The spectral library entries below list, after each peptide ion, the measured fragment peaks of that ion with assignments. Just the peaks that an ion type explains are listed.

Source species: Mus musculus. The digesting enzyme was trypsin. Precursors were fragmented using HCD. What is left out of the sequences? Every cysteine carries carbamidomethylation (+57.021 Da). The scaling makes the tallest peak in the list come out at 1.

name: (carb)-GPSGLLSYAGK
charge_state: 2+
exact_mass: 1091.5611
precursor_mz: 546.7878
mzs: [129.102,130.086,136.076,147.113,186.124,198.087,204.134,224.103,242.113,257.125,267.109,275.171,322.139,324.130,342.140,438.234,455.223,496.773,525.267,638.350,751.435,808.456,877.478,895.488]
intensities: [0.331,0.138,0.173,0.218,0.152,0.222,0.564,0.174,0.225,0.060,0.145,0.488,0.053,0.379,0.138,0.353,0.044,0.171,0.728,0.950,0.268,0.698,0.143,1.000]
assignment: ["y(1)-H2O","y(1)-NH3","immonium Y","y(1)","y(2)-H2O","b(2)","y(2)","internal PSG-H2O","internal PSG","a(3)","b(3)-H2O","y(3)","internal SYA","b(4)-H2O","b(4)","y(4)","b(5)","y(10)(2+)","y(5)","y(6)","y(7)","y(8)","y(9)-H2O","y(9)"]
Confidence: probable

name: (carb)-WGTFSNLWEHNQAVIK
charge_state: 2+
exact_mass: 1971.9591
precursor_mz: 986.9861
mzs: [110.072,120.081,129.103,130.087,147.113,159.092,230.093,260.198,287.115,359.265,360.169,370.152,388.162,430.304,517.222,809.466,938.511,1124.589,1237.664,1351.713,1438.743]
intensities: [0.187,0.769,0.699,0.162,1.000,0.736,0.350,0.873,0.260,0.254,0.185,0.690,0.615,0.213,0.257,0.296,0.275,0.991,0.191,0.255,0.225]
assignment: ["immonium H","immonium F","y(1)-H2O","y(1)-NH3","y(1)","immonium W","b(1)","y(2)","b(2)","y(3)","a(3)","b(3)-H2O","b(3)","y(4)","b(4)-H2O","y(7)","y(8)","y(9)","y(10)","y(11)","y(12)"]
Confidence: probable

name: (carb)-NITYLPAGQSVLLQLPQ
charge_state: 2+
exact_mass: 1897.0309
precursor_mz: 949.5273
mzs: [130.050,147.076,158.056,226.118,227.103,243.145,244.129,271.140,354.177,355.237,357.213,372.189,441.209,467.261,517.241,535.251,540.277,648.337,1007.589]
intensities: [0.027,0.172,0.197,0.023,0.034,0.064,0.881,0.150,1.000,0.019,0.091,0.184,0.029,0.022,0.527,0.076,0.081,0.021,0.148]
assignment: ["y(1)-NH3","y(1)","b(1)","y(2)-H2O","y(2)-NH3","a(2)","y(2)","b(2)","b(3)-H2O","internal LLQ","y(3)","b(3)","internal PAGQS","y(4)-H2O","b(4)-H2O","b(4)","internal PAGQSV","b(5)","y(9)-H2O"]
Confidence: probable